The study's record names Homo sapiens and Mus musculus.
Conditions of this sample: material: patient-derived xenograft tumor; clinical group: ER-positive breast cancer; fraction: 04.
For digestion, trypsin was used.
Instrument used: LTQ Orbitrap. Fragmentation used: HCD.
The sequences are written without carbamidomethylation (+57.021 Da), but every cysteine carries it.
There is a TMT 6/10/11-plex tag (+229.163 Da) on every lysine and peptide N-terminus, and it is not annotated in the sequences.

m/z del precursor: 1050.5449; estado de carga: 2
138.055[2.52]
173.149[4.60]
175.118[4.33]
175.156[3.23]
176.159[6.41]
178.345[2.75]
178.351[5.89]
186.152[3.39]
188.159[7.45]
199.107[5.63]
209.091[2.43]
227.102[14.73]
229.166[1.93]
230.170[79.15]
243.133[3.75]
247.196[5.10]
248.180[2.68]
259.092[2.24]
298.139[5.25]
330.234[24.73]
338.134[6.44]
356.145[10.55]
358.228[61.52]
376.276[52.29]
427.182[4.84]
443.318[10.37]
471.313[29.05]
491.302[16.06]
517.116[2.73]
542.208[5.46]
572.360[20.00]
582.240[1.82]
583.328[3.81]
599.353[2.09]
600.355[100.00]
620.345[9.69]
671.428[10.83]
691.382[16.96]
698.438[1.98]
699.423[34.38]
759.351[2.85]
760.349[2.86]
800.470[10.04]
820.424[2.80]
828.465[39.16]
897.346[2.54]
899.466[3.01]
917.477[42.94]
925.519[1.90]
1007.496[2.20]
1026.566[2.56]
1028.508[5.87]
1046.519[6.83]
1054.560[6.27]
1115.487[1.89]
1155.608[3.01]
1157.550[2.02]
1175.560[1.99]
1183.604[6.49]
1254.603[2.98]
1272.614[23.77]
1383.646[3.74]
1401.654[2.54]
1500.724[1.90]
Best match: QLEVEPEEPEAEN(+0.98)K (90%)
Chemical formula: C85[13C]8H148N18[15N]2O34
Theoretical neutral mass: 2099.0676 Da
Protein's organism: Homo sapiens
Neutral mass: 2099.075 Da
Assigned peaks:
m/z 199.107: internal-EP-CO
m/z 209.091: internal-EP-H2O
m/z 227.102: internal-EP
m/z 230.170: whole tag
m/z 243.133: internal-LE
m/z 259.092: internal-EE
m/z 298.139: internal-PEA
m/z 330.234: a1
m/z 338.134: internal-EPE-H2O
m/z 356.145: internal-EPE
m/z 358.228: b1
m/z 376.276: y1
m/z 427.182: internal-EPEA
m/z 443.318: a2
m/z 471.313: b2
m/z 491.302: y2
m/z 542.208: internal-PEAEN(+0.98)
m/z 572.360: a3
m/z 582.240: internal-PEEPE
m/z 583.328: b3-NH3
m/z 600.355: b3
m/z 620.345: y3
m/z 671.428: a4
m/z 691.382: y4
m/z 699.423: b4
m/z 800.470: a5
m/z 820.424: y5
m/z 828.465: b5
m/z 899.466: y6-H2O
m/z 917.477: y6
m/z 925.519: b6
m/z 1026.566: a7
m/z 1028.508: y7-H2O
m/z 1046.519: y7
m/z 1054.560: b7
m/z 1155.608: a8
m/z 1157.550: y8-H2O
m/z 1175.560: y8
m/z 1183.604: b8
m/z 1254.603: y9-H2O
m/z 1272.614: y9
m/z 1383.646: y10-H2O
m/z 1401.654: y10
m/z 1500.724: y11